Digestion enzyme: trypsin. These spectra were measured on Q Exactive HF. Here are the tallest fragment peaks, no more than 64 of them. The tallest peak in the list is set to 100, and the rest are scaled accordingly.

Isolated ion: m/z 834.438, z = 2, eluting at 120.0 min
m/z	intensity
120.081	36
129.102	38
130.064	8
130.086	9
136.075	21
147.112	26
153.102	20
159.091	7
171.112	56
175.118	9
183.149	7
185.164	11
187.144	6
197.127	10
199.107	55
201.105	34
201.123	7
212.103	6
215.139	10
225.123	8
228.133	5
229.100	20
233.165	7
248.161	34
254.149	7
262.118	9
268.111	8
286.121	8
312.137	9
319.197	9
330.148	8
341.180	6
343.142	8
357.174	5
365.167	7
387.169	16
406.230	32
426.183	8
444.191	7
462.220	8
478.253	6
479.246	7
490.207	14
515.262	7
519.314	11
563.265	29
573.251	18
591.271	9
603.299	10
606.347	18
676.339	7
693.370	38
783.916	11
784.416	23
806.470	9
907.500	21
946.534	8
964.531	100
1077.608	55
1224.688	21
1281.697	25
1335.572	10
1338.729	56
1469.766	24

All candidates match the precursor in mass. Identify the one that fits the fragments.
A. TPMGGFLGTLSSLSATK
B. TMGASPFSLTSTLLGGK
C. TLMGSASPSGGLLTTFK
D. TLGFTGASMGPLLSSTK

A

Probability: 99%
Peaks accounted for: {"imm(F)": 120.081, "y1-H2O": 129.102, "y1-NH3": 130.086, "y1": 147.112, "a2": 171.112, "internal-TL-CO": 187.144, "internal-TL-H2O": 197.127, "b2": 199.107, "internal-PM-CO": 201.105, "internal-LS": 201.123, "internal-TL": 215.139, "internal-PM": 229.100, "y2": 248.161, "internal-GGF": 262.118, "internal-PMG": 286.121, "b3-H2O": 312.137, "y3": 319.197, "b3": 330.148, "internal-PMGG": 343.142, "b4": 387.169, "y4": 406.230, "b5-H2O": 426.183, "b5": 444.191, "y5": 519.314, "a6": 563.265, "b6-H2O": 573.251, "b6": 591.271, "internal-PMGGFL": 603.299, "y6": 606.347, "y7-NH3": 676.339, "y7": 693.370, "y16(2+)": 783.916, "y8": 806.470, "y9": 907.500, "y10-H2O": 946.534, "y10": 964.531, "y11": 1077.608, "y12": 1224.688, "y13": 1281.697, "y14": 1338.729, "y15": 1469.766}